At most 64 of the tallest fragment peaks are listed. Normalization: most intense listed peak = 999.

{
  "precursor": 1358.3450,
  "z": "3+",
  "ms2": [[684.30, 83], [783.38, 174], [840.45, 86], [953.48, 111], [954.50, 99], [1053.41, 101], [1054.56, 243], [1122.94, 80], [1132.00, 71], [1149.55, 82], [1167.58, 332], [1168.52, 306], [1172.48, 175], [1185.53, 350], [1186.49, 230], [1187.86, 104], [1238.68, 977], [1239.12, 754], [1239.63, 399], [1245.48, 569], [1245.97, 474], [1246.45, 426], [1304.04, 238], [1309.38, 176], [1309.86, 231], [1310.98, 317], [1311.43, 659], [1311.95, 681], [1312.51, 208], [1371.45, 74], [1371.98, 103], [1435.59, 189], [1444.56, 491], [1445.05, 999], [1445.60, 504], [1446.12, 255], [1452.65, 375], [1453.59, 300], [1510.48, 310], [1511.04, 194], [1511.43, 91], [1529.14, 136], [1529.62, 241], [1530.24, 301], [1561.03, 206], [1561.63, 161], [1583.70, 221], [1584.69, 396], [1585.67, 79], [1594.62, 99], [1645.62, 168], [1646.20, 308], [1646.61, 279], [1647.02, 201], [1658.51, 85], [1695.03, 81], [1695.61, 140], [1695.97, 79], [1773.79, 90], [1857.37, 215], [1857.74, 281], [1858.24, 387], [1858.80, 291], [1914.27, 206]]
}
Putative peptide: AHVGKMSDDIPEHAGVIVFAM(+15.99)NDVPLGFGVSAKSTSESR picked at isotope +1 25% or LDPHTEFKLLFDDISPESLEDIDSMTSTPVSPQQLK 20% or AHVGKM(+15.99)SDDIPEHAGVIVFAMNDVPLGFGVSAKSTSESR picked at isotope +1 10%
Precursor neutral mass: 4072.013 Da (M+1 peak)
Fragment annotation, taking the likeliest candidate: b10 1054.56; b26-18^2 1371.45; b29^2 1511.04; b30^2 1561.03; b33-18^2 1695.03

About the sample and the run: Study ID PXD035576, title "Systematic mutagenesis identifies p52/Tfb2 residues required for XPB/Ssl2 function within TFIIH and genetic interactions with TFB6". The analysed material came from Saccharomyces cerevisiae. Protease: trypsin. Acquisition was done on Orbitrap Eclipse. The fragment scans are low resolution (about ±0.5 m/z).